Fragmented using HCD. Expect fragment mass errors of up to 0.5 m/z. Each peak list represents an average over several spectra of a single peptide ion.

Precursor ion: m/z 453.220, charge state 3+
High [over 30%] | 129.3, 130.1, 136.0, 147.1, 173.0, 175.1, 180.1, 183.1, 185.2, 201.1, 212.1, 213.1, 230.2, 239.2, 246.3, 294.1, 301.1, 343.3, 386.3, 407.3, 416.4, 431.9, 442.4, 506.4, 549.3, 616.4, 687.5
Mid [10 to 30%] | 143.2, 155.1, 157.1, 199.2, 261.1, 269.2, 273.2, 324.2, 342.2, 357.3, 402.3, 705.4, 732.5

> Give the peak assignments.
* 136.0 = Imm-Y
* 147.1 = y1+
* 294.1 = y2+
* 386.3 = b3+
* 407.3 = y3+
* 506.4 = y4+
* 549.3 = b4+
* 705.4 = y6-NH3+ or b6-H2O+

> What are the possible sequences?
1. FTHYSSEVIM[Oxidation]K, 99%

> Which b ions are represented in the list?
b3 and b4.

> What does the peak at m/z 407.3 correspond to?
The ion at m/z 407.3 is y3+, corresponding to the last 3 residues (IMK), charge 1+.